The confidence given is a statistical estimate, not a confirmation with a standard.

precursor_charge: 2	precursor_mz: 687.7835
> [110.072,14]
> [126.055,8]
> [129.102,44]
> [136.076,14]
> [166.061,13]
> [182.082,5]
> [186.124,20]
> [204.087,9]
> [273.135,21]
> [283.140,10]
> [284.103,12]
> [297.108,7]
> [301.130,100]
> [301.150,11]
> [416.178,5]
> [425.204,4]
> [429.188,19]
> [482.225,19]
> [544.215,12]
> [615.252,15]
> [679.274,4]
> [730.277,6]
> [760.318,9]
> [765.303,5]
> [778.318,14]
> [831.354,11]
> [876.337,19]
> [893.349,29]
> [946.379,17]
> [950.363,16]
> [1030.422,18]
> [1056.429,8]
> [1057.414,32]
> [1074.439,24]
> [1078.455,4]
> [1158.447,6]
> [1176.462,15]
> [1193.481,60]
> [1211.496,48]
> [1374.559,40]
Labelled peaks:
182.082	y1
297.108	y2
425.204	y3
482.225	y4
760.318	y6
831.354	y7
416.178	y7 2+
544.215	b4
615.252	b5
778.318	b6
893.349	b7
950.363	b8
1078.455	b9
1193.481	b10
1176.462	b10-NH3
679.274	p-NH3 2+
1374.559	p
301.150	int(DGK)
110.072	imm. H
136.076	imm. Y
Call: HDQYAYDGKDY (confident)
Modified residues: none
Calculated monoisotopic mass: 1373.5524 Da
Precursor error: +0.0 ppm
Explained intensity: 41%
Bonds covered: 7 of 10
Protein: HLA class I histocompatibility antigen, B alpha chain (HLA-B, P01889)
Position in protein: 137-147

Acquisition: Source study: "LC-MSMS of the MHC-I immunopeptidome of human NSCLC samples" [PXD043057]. The sample comes from Homo sapiens. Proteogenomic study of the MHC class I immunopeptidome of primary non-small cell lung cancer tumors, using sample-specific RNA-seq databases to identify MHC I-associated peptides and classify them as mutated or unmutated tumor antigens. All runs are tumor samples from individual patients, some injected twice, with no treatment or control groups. No protease was added before measurement. Spectrometer: orbitrap.